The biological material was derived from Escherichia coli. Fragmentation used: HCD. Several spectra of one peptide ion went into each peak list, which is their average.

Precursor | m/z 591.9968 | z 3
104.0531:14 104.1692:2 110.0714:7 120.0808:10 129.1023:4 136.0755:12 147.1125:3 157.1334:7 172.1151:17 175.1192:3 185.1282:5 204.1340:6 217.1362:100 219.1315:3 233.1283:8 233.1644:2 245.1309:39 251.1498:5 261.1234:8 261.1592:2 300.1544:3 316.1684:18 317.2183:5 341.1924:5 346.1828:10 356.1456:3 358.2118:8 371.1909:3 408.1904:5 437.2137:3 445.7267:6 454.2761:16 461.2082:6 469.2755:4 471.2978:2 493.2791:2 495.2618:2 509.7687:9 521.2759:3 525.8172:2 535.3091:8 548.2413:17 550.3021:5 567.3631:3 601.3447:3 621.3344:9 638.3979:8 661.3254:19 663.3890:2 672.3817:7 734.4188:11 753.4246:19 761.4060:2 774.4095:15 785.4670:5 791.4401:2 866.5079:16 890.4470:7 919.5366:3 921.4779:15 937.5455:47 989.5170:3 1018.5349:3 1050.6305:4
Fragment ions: [(147.1125, "y1"), (204.1340, "y2"), (341.1924, "y3"), (454.2761, "y4"), (601.3447, "y5"), (672.3817, "y6"), (785.4670, "y7"), (535.3091, "b5"), (761.4060, "b7"), (890.4470, "b8"), (445.7267, "b8 2+"), (989.5170, "b9"), (495.2618, "b9 2+"), (129.1023, "y1-H2O"), (219.1315, "y4-NH3 2+"), (437.2137, "b8-NH3 2+"), (110.0714, "Imm-H"), (120.0808, "Imm-F")]
Candidate sequences:
- RHGLAPEEVLAFIHGK (99%)
Modifications: none; Theoretical neutral mass: 1772.9686 Da; Bond coverage: 10 of 15; Protein match: Hexitol phosphatase A (hxpA, P77625); Location: 31-46; Species: Escherichia coli; Order not fixed by the main ion series: R1-A5, P6-E7